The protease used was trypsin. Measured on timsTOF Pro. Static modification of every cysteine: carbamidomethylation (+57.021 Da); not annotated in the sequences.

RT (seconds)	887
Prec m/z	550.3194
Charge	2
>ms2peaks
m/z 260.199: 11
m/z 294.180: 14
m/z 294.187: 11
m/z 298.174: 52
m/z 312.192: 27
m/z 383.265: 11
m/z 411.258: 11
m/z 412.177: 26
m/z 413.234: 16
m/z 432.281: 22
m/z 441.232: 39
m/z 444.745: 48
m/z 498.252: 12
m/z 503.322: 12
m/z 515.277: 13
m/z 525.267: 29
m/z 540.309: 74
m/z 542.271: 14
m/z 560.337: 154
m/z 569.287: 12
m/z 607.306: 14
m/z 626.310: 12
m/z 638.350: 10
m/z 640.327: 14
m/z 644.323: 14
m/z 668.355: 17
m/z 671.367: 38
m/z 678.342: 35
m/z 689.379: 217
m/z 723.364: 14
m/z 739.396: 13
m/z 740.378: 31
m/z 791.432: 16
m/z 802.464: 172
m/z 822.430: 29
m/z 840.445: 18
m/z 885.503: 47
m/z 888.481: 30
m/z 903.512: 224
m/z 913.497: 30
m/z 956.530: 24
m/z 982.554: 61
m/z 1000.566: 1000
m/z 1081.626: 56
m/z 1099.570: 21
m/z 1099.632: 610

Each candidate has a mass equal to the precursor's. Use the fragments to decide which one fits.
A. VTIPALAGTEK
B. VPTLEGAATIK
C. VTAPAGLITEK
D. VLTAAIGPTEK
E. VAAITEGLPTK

B; VPTLEGAATIK.

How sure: very strong
Labelled peaks:
- 260.20: y2
- 432.28: y4
- 503.32: y5
- 560.34: y6
- 689.38: y7
- 802.46: y8
- 903.51: y9
- 1000.57: y10
- 298.17: b3
- 411.26: b4
- 540.31: b5
- 668.36: b7
- 739.40: b8
- 840.45: b9
- 671.37: y7-H2O
- 885.50: y9-H2O
- 982.55: y10-H2O
- 822.43: b9-H2O
- 383.27: a4
- 1099.63: parent
- 294.18: PTL-H2O internal
- 312.19: PTL internal
- 441.23: PTLE internal
- 498.25: PTLEG internal
- 569.29: PTLEGA internal